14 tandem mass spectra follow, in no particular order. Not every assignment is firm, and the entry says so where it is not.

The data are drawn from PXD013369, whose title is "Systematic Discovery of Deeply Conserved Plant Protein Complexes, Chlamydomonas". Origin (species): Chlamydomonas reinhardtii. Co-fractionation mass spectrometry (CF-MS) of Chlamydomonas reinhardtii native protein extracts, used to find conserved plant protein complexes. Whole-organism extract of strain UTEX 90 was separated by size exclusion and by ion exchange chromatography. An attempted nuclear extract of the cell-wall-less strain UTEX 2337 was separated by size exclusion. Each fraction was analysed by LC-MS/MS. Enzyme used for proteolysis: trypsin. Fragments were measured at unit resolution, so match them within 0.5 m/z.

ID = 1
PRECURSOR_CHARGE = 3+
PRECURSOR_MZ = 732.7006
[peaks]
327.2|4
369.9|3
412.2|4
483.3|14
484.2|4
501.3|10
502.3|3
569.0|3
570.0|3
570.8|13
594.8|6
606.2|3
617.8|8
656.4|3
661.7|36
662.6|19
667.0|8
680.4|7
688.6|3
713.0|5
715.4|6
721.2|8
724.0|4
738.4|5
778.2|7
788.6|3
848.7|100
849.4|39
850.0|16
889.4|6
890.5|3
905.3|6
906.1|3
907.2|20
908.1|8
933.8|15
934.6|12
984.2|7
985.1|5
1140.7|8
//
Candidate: ASATGLPSSGAVSDSAVPAAAGHSK, probability 90%
Monoisotopic mass: 2195.0818 Da
Explained intensity: 49%
Protein's organism: Chlamydomonas reinhardtii
Stretches of unproven order: A1-A3, G5-L6, P7-S9, G10-V17, P18-A20, A21-K25
Interpreted peaks: 369.9 y8²⁺, 483.3 b6-H2O, 484.2 b6-H2O iso1, 501.3 b6, 502.3 b6 iso1, 713.0 y16²⁺, 721.2 b17-H2O²⁺ or y8-NH3, 738.4 y8, 848.7 y19²⁺, 849.4 b20²⁺, 933.8 y21²⁺, 984.2 y22²⁺

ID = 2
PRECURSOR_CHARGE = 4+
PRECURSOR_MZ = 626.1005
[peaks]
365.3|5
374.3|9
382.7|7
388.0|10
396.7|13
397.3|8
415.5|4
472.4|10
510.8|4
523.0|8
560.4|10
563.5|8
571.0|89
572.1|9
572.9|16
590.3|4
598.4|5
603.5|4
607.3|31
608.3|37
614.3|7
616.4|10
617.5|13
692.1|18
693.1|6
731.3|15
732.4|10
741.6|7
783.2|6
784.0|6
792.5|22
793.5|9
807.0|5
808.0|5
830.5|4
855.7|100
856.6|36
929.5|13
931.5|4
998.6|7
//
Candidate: GHKIEQVPMVPLVLDDAVEGVKK, probability 90%
Monoisotopic mass: 2500.3723 Da
Explained intensity: 48%
Protein's organism: Chlamydomonas reinhardtii
Stretches of unproven order: G1-V7, P11-V18, E19-G20, V21-K23
Interpreted peaks: 374.3 y3, 396.7 b7²⁺, 510.8 b9²⁺, 560.4 y5, 571.0 y16³⁺, 692.1 y13²⁺, 741.6 y14²⁺, 792.5 b7, 793.5 b7 iso1, 807.0 y15²⁺, 855.7 y16²⁺

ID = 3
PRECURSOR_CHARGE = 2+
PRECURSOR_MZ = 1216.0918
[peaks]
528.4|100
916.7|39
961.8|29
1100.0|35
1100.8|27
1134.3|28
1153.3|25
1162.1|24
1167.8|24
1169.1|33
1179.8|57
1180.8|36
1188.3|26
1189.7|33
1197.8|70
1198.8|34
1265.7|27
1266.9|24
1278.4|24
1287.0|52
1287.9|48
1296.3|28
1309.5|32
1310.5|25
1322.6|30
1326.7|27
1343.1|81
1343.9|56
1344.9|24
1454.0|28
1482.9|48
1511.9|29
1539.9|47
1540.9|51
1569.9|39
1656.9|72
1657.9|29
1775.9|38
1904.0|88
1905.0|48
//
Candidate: LAYLWQSSGC(cam)DSFFLQPVGQK, probability 90%
Monoisotopic mass: 2430.1678 Da
Explained intensity: 34%
Protein's organism: Chlamydomonas reinhardtii
Stretches of unproven order: L1-Q6, G9-C10, D11-F13, F14-L15, P17-K21
Interpreted peaks: 528.4 y5, 916.7 y8, 1265.7 y11, 1266.9 y11 iso1, 1482.9 y13, 1569.9 y14, 1656.9 y15, 1657.9 y15 iso1, 1775.9 b15, 1904.0 b16, 1905.0 b16 iso1

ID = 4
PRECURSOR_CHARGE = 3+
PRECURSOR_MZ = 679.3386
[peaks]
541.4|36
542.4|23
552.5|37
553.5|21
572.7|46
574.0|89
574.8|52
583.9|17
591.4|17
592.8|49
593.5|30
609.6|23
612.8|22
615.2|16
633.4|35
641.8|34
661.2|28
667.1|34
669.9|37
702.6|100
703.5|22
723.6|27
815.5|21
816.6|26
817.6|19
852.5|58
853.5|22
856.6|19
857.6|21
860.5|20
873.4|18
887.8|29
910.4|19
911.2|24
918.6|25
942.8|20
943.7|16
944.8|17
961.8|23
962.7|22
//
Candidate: ISGHTHPPELDPAFWGFK, probability 90%
Monoisotopic mass: 2034.9952 Da
Explained intensity: 30%
Protein's organism: Chlamydomonas reinhardtii
Stretches of unproven order: G3-H6, P7-D11, P12-K18
Interpreted peaks: 592.8 b11²⁺, 615.2 b6-H2O, 633.4 b6, 641.8 b12²⁺ or y17³⁺, 702.6 y12²⁺, 852.5 y7, 853.5 y7 iso1, 918.6 y16²⁺, 961.8 y17²⁺

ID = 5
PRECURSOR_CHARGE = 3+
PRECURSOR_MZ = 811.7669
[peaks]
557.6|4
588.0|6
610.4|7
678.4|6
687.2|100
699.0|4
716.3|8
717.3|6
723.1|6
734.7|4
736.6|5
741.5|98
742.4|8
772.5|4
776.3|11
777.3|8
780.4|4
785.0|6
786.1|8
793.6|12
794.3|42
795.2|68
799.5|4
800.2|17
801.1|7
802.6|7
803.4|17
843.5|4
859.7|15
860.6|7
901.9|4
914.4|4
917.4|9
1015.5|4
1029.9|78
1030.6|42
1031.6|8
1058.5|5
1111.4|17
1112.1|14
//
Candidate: VLYPQDPSIFVPYAPPKPYNK, probability 90%
Monoisotopic mass: 2432.2780 Da
Explained intensity: 49%
Protein's organism: Chlamydomonas reinhardtii
Stretches of unproven order: V1-L2, P4-Q5, P7-V11, P12-Y13, P15-K21
Interpreted peaks: 588.0 y10²⁺, 687.2 y18³⁺, 716.3 b6, 741.5 y19³⁺, 843.5 y7, 859.7 y15²⁺, 914.4 y8, 917.4 y16²⁺, 1029.9 y18²⁺, 1111.4 y19²⁺

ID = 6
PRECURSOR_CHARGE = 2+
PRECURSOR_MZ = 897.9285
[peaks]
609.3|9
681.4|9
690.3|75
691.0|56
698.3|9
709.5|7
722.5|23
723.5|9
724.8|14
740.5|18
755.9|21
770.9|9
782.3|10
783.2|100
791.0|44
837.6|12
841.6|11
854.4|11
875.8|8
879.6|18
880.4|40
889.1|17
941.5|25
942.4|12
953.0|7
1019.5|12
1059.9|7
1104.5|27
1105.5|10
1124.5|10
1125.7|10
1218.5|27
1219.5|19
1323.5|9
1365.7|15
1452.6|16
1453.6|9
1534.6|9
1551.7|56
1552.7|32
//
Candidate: LTTNFNYSNMHEVPK, probability 99%
Monoisotopic mass: 1793.8407 Da
Explained intensity: 43%
Protein's organism: Chlamydomonas reinhardtii
Stretches of unproven order: T3-N4, Y7-M10, P14-K15
Interpreted peaks: 609.3 y5, 740.5 y12²⁺ or y6, 791.0 y13²⁺, 841.6 y14²⁺, 854.4 y7 or b7, 889.1 parent-H2O²⁺, 941.5 y8 or b8, 1104.5 y9, 1105.5 y9 iso1, 1218.5 y10, 1219.5 y10 iso1, 1323.5 b11, 1365.7 y11, 1452.6 b12, 1453.6 b12 iso1, 1534.6 b13-NH3, 1551.7 b13, 1552.7 b13 iso1

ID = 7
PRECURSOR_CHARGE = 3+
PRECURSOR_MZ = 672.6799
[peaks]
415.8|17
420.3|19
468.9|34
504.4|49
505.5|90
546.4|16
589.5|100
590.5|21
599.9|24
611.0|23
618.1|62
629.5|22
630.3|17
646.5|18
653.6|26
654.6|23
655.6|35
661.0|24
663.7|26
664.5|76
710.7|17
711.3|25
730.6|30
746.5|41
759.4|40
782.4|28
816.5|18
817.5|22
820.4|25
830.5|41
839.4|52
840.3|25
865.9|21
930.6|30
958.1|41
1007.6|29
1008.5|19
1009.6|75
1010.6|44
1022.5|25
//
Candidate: HSAAATTAAGPAPDGPAAAALAR, probability 60%
Interpreted peaks: 468.9 b11²⁺, 504.4 b12²⁺, 505.5 y11²⁺, 589.5 y13²⁺, 618.1 y14²⁺, 653.6 y15²⁺, 711.3 b8, 782.4 b9, 816.5 y19-H2O²⁺, 820.4 b20-H2O²⁺, 839.4 b10, 840.3 b10 iso1, 1007.6 b12, 1008.5 b12 iso1, 1009.6 y11, 1010.6 y11 iso1

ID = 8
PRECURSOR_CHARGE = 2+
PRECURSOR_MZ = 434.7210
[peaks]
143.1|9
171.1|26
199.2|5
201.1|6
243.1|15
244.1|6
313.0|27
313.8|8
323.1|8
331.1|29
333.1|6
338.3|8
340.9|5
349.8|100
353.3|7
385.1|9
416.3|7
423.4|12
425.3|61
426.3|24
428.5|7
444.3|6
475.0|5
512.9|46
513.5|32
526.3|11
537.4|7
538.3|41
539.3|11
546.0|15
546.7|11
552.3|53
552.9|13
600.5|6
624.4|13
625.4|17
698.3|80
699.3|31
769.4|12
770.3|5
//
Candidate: VAC(cam)LSYR, probability 99%
Monoisotopic mass: 867.4273 Da
Explained intensity: 57%
Protein's organism: Chlamydomonas reinhardtii
Stretches of unproven order: Y6-R7
Interpreted peaks: 143.1 a2, 171.1 b2, 331.1 b3, 338.3 y2, 349.8 y5²⁺, 385.1 y6²⁺, 416.3 a4, 425.3 y3, 426.3 y3 iso1, 444.3 b4, 538.3 y4, 539.3 y4 iso1, 698.3 y5, 699.3 y5 iso1, 769.4 y6, 770.3 y6 iso1

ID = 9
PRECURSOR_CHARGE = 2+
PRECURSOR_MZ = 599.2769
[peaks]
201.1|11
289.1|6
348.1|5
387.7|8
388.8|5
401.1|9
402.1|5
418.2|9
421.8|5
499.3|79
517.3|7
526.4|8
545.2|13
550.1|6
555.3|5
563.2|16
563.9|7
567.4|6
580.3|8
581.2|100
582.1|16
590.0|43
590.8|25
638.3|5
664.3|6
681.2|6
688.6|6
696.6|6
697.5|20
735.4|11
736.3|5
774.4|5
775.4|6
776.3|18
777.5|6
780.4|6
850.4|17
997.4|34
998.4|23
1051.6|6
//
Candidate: AEFDAM(ox)VEAAK, probability 99%
Monoisotopic mass: 1196.5383 Da
Explained intensity: 49%
Protein's organism: Chlamydomonas reinhardtii
Stretches of unproven order: none
Interpreted peaks: 201.1 b2, 289.1 y3, 348.1 b3, 401.1 y4-NH3, 418.2 y4, 499.3 y9²⁺, 517.3 y5, 563.9 y10²⁺, 590.0 parent-H2O²⁺, 664.3 y6, 681.2 b6, 735.4 y7, 736.3 y7 iso1, 780.4 b7, 850.4 y8, 997.4 y9, 998.4 y9 iso1, 1051.6 b10

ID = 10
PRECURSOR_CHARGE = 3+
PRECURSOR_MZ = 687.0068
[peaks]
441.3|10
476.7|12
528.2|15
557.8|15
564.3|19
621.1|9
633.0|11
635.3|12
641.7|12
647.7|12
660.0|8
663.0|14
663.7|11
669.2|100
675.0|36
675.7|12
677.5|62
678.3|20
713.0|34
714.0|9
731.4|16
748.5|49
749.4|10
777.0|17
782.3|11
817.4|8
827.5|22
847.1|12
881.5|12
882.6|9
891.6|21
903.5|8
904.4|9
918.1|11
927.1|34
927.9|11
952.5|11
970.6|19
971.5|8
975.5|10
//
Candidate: QAAAQAAGLVAGGSEAAAGTGAAST, probability 90%
Monoisotopic mass: 2057.9978 Da
Explained intensity: 64%
Protein's organism: Chlamydomonas reinhardtii
Stretches of unproven order: Q1-G8, G12-E15, G21-A22
Interpreted peaks: 564.3 y7, 633.0 b15-H2O²⁺, 635.3 y8, 641.7 b15²⁺, 669.2 b8, 677.5 b16²⁺, 713.0 b17²⁺, 748.5 b18²⁺, 777.0 b19²⁺, 782.3 b9, 827.5 b20²⁺, 847.1 b21-H2O²⁺, 881.5 b10, 882.6 b10 iso1, 891.6 b22²⁺, 918.1 b23-H2O²⁺, 927.1 b23²⁺, 952.5 b11, 970.6 b24²⁺

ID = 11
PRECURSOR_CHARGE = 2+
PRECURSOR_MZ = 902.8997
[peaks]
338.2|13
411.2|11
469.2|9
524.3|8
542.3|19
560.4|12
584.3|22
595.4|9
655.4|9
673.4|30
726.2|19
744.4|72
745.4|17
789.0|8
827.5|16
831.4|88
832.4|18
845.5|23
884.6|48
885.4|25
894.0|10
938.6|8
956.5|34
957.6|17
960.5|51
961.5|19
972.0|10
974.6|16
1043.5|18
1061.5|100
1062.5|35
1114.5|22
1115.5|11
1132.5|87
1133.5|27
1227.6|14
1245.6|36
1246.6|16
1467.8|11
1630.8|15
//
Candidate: DLMSLLATESC(cam)DMYR, probability 99%
Monoisotopic mass: 1803.7841 Da
Explained intensity: 86%
Stretches of unproven order: D1-L2, M3-L5
Interpreted peaks: 338.2 y2, 469.2 y3, 542.3 b5-H2O, 560.4 b5, 584.3 y4, 655.4 b6-H2O, 673.4 b6, 744.4 y5, 745.4 y5 iso1, 789.0 y13²⁺, 827.5 b8-H2O, 831.4 y6, 832.4 y6 iso1, 845.5 b8, 894.0 parent-H2O²⁺, 956.5 b9-H2O, 957.6 b9-H2O iso1, 960.5 y7, 961.5 y7 iso1, 974.6 b9, 1043.5 y8-H2O or b10-H2O, 1061.5 y8, 1062.5 y8 iso1, 1114.5 y9-H2O, 1132.5 y9, 1133.5 y9 iso1, 1227.6 y10-H2O, 1245.6 y10, 1246.6 y10 iso1, 1467.8 b13, 1630.8 b14

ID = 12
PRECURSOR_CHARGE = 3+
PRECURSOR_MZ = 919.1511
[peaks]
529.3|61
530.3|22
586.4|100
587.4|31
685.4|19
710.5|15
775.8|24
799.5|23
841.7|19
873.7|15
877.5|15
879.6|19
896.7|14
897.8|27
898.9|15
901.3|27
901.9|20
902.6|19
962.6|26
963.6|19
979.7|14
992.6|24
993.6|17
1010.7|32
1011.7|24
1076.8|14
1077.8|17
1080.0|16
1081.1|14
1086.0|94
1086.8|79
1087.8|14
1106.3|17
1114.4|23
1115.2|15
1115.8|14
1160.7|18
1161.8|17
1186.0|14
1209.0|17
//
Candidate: NLAVQALNSVPESLLMLYNVGPGAER, probability 90%
Monoisotopic mass: 2754.4375 Da
Explained intensity: 61%
Protein's organism: Chlamydomonas reinhardtii
Stretches of unproven order: N1-Q5, N8-V10, P11-L15, M16-L17, P22-R26
Interpreted peaks: 529.3 y5, 530.3 y5 iso1, 586.4 y6, 587.4 y6 iso1, 685.4 y7, 710.5 b7, 775.8 b15²⁺, 799.5 y8, 873.7 y16²⁺, 897.8 b17²⁺, 962.6 y9, 963.6 y9 iso1, 992.6 b10-H2O, 1010.7 b10, 1011.7 b10 iso1, 1076.8 b20-H2O²⁺, 1080.0 y20²⁺, 1086.0 b20²⁺, 1114.4 b21²⁺, 1115.8 y21²⁺

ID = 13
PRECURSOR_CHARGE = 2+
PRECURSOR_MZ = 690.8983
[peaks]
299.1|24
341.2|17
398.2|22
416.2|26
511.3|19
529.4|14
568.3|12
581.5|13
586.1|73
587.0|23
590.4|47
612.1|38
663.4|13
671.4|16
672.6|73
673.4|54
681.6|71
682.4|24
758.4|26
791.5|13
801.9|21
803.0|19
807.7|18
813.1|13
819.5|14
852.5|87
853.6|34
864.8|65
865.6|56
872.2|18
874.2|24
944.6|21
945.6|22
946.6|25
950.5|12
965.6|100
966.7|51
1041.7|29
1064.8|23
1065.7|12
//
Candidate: SASAVIYVPFAKK, probability 99%
Monoisotopic mass: 1379.7813 Da
Explained intensity: 47%
Protein's organism: Chlamydomonas reinhardtii
Stretches of unproven order: S1-A2, Y7-V8, P9-K13
Interpreted peaks: 299.1 b4-H2O, 398.2 b5-H2O, 416.2 b5, 511.3 b6-H2O, 529.4 b6, 568.3 y10²⁺, 590.4 y5, 612.1 y11²⁺, 671.4 y6-H2O, 681.6 parent-H2O²⁺, 791.5 b8, 852.5 y7, 853.6 y7 iso1, 965.6 y8, 966.7 y8 iso1, 1064.8 y9, 1065.7 y9 iso1

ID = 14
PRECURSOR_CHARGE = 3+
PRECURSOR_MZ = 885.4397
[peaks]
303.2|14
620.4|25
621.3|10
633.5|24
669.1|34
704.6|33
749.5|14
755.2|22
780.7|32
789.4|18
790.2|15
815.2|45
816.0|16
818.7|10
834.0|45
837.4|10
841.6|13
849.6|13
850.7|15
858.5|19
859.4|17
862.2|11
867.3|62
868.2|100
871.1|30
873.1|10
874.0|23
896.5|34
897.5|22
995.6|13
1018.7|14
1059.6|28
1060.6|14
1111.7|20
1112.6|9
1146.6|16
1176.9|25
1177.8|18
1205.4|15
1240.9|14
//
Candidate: LAALAQEAQVAQAAATSYFEWMGAR, probability 90%
Monoisotopic mass: 2653.2959 Da
Explained intensity: 41%
Protein's organism: Chlamydomonas reinhardtii
Stretches of unproven order: L1-V10, A11-A13, Y18-F19, W21-M22
Interpreted peaks: 303.2 y3, 620.4 y5, 621.3 y5 iso1, 633.5 b13²⁺, 669.1 b14²⁺, 704.6 b15²⁺, 749.5 y6, 755.2 b16²⁺, 789.4 b17-H2O²⁺, 871.1 b18-H2O²⁺ or y16-H2O²⁺, 896.5 y7 or b9, 995.6 b10, 1059.6 y8, 1060.6 y8 iso1, 1146.6 y9, 1176.9 b22²⁺, 1205.4 b23²⁺, 1240.9 b24²⁺